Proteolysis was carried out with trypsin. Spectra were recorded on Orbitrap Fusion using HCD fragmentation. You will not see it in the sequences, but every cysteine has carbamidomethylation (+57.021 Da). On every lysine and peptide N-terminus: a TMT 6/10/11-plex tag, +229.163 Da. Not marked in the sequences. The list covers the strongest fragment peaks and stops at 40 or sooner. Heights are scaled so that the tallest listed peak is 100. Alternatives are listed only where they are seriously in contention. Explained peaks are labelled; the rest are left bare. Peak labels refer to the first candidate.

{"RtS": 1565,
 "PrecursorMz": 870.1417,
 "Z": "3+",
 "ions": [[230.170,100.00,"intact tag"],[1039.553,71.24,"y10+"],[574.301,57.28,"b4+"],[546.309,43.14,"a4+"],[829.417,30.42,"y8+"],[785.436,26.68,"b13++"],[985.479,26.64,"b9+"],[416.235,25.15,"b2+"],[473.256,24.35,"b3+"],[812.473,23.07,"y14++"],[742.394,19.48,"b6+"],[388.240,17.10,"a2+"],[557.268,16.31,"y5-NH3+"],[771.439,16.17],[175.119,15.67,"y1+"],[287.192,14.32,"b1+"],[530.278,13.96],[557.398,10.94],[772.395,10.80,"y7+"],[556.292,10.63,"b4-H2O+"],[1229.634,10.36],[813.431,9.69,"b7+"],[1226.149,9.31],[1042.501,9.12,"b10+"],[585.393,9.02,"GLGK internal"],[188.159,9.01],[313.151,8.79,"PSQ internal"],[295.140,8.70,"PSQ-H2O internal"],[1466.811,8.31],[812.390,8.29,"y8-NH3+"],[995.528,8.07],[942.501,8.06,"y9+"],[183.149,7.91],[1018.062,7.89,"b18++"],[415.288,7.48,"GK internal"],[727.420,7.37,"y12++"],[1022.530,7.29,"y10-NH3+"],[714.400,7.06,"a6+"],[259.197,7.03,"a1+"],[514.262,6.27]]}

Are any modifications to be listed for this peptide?
No modifications to list.

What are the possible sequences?
1. GEGTPAAGDGLGKPLGPTPSQSR	secure